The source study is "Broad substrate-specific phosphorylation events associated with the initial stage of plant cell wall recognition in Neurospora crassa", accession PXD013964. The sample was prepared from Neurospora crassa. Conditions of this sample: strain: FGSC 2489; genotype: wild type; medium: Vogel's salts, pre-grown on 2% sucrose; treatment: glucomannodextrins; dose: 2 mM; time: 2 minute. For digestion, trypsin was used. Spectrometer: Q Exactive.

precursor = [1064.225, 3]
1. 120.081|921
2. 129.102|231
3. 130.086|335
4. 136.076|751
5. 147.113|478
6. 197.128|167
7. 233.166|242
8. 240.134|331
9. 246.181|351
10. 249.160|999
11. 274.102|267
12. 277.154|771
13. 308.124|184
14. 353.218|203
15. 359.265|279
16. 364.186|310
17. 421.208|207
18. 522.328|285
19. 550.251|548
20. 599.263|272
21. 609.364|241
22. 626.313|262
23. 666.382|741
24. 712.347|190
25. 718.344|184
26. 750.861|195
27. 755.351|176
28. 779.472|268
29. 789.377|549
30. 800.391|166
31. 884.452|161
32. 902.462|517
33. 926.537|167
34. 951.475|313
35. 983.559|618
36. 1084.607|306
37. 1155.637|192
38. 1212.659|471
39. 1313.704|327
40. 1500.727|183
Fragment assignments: 147.113 [y1 +K], 246.181 [y2 +V], 359.265 [y3 +L], 522.328 [y4 +Y], 609.364 [y5 +S], 666.382 [y6 +G], 779.472 [y7 +L], 926.537 [y8 +F], 983.559 [y9 +G], 1084.607 [y10 +T], 1155.637 [y11 +A], 1212.659 [y12 +G], 1313.704 [y13 +T], 277.154 [b2 +YL], 364.186 [b3 +S], 550.251 [b5 +AD], 718.344 [b7 +PA], 789.377 [b8 +A], 902.462 [b9 +L], 129.102 [y1-H2O], 130.086 [y1-NH3], 884.452 [b9-H2O], 1500.727 [b15-H2O], 249.160 [a2], 240.134 [PAA internal], 274.102 [SAD internal], 308.124 [GSY internal], 353.218 [PAAL internal], 421.208 [LGSY internal], 120.081 [Imm-F], 136.076 [Imm-Y]
Peptide call: YLSADPAALGSEELTVFLTGATGFLGSYLVK (confidence 99%)
From protein: Alpha-aminoadipate reductase (lys-3, Q1K933); Protein positions: 740-770